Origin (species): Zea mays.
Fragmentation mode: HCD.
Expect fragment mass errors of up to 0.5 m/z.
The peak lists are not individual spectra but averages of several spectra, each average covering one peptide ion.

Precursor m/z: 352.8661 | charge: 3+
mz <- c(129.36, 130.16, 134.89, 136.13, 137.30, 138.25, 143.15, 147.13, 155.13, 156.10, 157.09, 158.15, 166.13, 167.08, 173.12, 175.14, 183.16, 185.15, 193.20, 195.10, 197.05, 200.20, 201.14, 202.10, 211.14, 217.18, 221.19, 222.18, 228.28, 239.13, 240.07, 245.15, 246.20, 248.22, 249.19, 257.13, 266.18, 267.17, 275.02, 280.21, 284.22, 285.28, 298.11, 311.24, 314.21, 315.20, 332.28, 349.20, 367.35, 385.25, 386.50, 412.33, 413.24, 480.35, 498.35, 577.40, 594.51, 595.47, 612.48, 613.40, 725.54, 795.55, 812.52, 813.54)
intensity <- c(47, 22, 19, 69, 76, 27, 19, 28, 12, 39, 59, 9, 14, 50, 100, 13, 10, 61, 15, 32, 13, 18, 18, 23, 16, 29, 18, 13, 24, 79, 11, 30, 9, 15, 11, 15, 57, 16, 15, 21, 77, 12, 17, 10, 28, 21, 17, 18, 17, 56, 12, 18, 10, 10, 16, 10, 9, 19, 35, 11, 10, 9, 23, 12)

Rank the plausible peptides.
FPSINLTHK - 99%

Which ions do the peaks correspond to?
147.13 = y1+, 167.08 = y4+++, 217.18 = a2+, 245.15 = b2+, 266.18 = y2-H2O+, 280.21 = b5++, 284.22 = y2+, 314.21 = b3-H2O+, 332.28 = b3+, 385.25 = y3+, 498.35 = y4+, 612.48 = y5+, 613.40 = y5+ 13C, 725.54 = y6+, 812.52 = y7+, 813.54 = y7+ 13C

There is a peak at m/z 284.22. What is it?
mz=284.22; ion=y2+; description=the last 2 residues (HK), charge 1+

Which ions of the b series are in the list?
b2, b3 and b5.